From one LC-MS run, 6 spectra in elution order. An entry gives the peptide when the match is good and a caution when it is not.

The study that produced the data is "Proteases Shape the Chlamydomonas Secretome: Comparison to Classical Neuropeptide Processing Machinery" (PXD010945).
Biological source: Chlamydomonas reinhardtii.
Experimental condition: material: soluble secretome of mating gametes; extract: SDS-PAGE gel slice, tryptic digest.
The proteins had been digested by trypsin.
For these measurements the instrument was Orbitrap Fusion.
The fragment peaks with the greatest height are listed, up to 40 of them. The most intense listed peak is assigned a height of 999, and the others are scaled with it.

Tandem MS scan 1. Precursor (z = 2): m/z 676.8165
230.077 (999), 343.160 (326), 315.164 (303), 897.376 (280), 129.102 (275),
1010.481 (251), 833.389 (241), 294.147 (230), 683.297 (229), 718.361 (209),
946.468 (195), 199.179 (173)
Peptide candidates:
1. DGGLLDVHHDM[+15.9949]K (prob. 0.90)
Calculated monoisotopic mass: 1351.6190 Da; Explained intensity: 95%; Cleavages seen: 5 of 11; Protein match: threonine synthase (CHLRE_10g451900v5, A8HZZ1); Residues: 76-87; Measured neutral mass: 1351.618 Da; Stretches of unproven order: D1-G3, D6-V7, H8-D10, M11-K12
Assigned peaks:
  230.077 b3
  343.160 b4
  315.164 a4
  897.376 y7
  129.102 y1-H2O
  1010.481 y8
  833.389 y7-CH4SO
  294.147 y2
  683.297 y5
  718.361 y6-CH4SO
  946.468 y8-CH4SO

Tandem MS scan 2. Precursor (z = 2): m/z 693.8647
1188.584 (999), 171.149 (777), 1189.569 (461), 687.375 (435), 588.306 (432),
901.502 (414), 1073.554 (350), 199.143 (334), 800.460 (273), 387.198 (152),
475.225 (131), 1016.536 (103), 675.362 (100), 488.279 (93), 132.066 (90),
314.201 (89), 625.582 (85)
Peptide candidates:
1. VVDGDTLVINGER (prob. 0.99)
Calculated monoisotopic mass: 1385.7151 Da; Explained intensity: 80%; Cleavages seen: 8 of 12; Protein match: TNase-like domain-containing protein (CHLRE_01g048150v5, A0A2K3E7W0); Residues: 75-87; Measured neutral mass: 1385.715 Da; Stretches of unproven order: N10-R13
Assigned peaks:
  1188.584 y11
  171.149 a2
  687.375 y6
  588.306 y5
  901.502 y8
  1073.554 y10
  199.143 b2
  800.460 y7
  475.225 y4
  1016.536 y9

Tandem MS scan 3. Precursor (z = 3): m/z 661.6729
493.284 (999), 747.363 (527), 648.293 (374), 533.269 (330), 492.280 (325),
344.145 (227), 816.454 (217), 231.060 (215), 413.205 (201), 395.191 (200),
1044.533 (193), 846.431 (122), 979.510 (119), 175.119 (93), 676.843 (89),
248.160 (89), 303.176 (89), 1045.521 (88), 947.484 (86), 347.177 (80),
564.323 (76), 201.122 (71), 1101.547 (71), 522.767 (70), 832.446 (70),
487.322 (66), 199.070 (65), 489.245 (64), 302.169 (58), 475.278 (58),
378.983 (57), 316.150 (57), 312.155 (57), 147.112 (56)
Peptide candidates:
1. ESLTLSPGPGPTVVDTEAGR (prob. 0.99)
Calculated monoisotopic mass: 1981.9956 Da; Explained intensity: 46%; Cleavages seen: 10 of 19; Protein match: CN hydrolase domain-containing protein (CHLRE_11g467717v5, A0A2K3D7T0); Residues: 182-201; Measured neutral mass: 1981.997 Da; Stretches of unproven order: E1-S6, P7-P9, T16-E17, A18-G19
Assigned peaks:
  747.363 y7
  648.293 y6
  533.269 y5
  413.205 b4-H2O
  1044.533 y10
  846.431 y8
  175.119 y1
  676.843 y14++
  303.176 y3
  947.484 y9
  201.122 internal-SL
  1101.547 y11
  522.767 y10++
  199.070 b2-H2O
  302.169 a3
  316.150 internal-VDT
  312.155 b3-H2O

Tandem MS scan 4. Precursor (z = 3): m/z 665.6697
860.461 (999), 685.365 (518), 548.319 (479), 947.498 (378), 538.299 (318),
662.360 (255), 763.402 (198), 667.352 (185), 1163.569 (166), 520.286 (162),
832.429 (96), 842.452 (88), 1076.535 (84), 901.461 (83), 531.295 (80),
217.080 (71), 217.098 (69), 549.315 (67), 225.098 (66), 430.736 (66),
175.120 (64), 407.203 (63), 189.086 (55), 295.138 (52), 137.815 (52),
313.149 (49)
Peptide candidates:
1. HSVTLFFSESPTNPYLR (prob. 0.99)
Calculated monoisotopic mass: 1993.9898 Da; Explained intensity: 96%; Cleavages seen: 11 of 16; Protein match: plant cystathionine gamma-synthase (CHLRE_03g144627v5, A8J355); Residues: 219-235; Measured neutral mass: 1993.987 Da; Stretches of unproven order: H1-S2, V3-L5, P14-L16
Assigned peaks:
  860.461 y7
  685.365 b6
  548.319 y4
  947.498 y8
  538.299 b5
  662.360 y5
  763.402 y6
  667.352 b6-H2O
  1163.569 y10
  520.286 b5-H2O
  832.429 b7
  842.452 y7-H2O
  1076.535 y9
  901.461 b8-H2O
  531.295 y4-NH3
  217.080 internal-SE
  225.098 b2
  430.736 y7++
  175.120 y1
  407.203 b4-H2O
  189.086 internal-SE-CO
  295.138 internal-PTN-H2O
  313.149 internal-PTN

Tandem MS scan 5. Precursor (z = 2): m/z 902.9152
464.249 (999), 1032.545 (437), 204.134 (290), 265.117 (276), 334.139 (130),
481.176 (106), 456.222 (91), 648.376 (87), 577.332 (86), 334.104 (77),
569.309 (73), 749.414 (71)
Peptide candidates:
1. EYFGEM[+15.9949]PWTALPYGK (prob. 0.90)
Calculated monoisotopic mass: 1803.8178 Da; Explained intensity: 100%; Cleavages seen: 6 of 14; Protein match: Thioredoxin domain-containing protein (CHLRE_02g093750v5, A0A2K3E1G0); Residues: 116-130; Measured neutral mass: 1803.816 Da; Stretches of unproven order: E1-M6, P7-W8, P12-Y13, G14-K15
Assigned peaks:
  464.249 y4
  1032.545 y9
  204.134 y2
  265.117 a2
  334.139 internal-FGE
  481.176 internal-FGEM[+15.9949]
  456.222 internal-PWTA
  648.376 y6
  577.332 y5
  334.104 internal-GEM[+15.9949]
  569.309 internal-PWTAL
  749.414 y7

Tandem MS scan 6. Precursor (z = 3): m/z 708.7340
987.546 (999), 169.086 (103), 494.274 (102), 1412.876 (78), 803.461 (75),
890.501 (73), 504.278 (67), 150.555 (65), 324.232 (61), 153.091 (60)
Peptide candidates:
1. GTTVLSAPSPLLPSSLVELSR (prob. 0.60)
Measured neutral mass: 2123.180 Da
Assigned peaks:
  987.546 y9
  494.274 y9++
  803.461 y7
  890.501 y8
  504.278 y4